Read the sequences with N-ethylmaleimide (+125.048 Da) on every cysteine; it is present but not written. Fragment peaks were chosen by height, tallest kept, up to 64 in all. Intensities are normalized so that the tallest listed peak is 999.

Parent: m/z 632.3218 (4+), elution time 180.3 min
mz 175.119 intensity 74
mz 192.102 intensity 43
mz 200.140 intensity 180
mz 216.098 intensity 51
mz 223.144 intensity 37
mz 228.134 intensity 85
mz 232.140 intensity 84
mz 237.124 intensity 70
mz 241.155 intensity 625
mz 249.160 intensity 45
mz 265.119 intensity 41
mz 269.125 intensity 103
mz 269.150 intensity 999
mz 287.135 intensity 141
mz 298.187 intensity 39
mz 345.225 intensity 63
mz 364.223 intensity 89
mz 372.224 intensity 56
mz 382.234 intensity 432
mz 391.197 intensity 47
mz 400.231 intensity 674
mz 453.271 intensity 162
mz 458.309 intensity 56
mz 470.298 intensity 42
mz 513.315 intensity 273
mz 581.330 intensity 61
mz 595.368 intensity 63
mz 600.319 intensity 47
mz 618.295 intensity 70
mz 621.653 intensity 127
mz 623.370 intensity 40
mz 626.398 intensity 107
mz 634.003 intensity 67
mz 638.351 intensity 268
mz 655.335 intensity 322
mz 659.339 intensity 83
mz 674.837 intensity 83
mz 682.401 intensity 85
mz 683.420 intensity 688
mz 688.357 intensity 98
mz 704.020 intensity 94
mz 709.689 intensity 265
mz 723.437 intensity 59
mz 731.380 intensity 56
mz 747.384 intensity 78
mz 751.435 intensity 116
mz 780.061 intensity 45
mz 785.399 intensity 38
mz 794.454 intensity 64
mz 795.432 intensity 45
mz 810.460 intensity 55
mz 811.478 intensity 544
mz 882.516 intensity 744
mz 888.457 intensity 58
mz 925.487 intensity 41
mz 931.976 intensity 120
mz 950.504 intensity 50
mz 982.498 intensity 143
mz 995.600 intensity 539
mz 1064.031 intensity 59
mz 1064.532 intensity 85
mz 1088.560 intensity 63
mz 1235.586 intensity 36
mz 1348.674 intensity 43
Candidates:
* ATNLYTSADKIIM(ox)YDQSHLLGR (99%)
Chemical formula: C110H176N30O36S | Theoretical neutral mass: 2525.2584 Da | Intensity explained: 25% | Source protein: Ctr9, isoform A (Ctr9, Q7K0X3) | Protein positions: 113-134 | Taxon: Drosophila melanogaster | Residues whose order the peaks leave open: A1-T2, A8-D9, M13-Y14
Ion assignments:
175.12: y1
232.14: y2
269.13: b3-H2O
287.14: b3
298.19: y5^2
345.23: y3
391.20: internal NLY
458.31: y4
470.30: internal DKII
595.37: y5
618.30: y10^2
621.65: y16^3
655.34: y17^3
674.84: y11^2
682.40: y6
709.69: y18^3
731.38: y12^2
747.38: y19^3
785.40: y20^3
795.43: y13^2
810.46: y7
888.46: y15^2
925.49: y8
931.98: y16^2
950.50: y17-CH4SO^2
982.50: y17^2
1064.03: y18^2
1064.53: y18^2 13C
1235.59: y10
1348.67: y11

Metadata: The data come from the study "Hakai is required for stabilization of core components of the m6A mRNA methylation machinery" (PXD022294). The sample was taken from Drosophila melanogaster. Recorded for this sample: strain: S2R+; material: cells; genotype: control knockdown (lacZ dsRNA). Digestion enzyme: trypsin. Instrument used: Q Exactive Plus. Fragmentation used: HCD.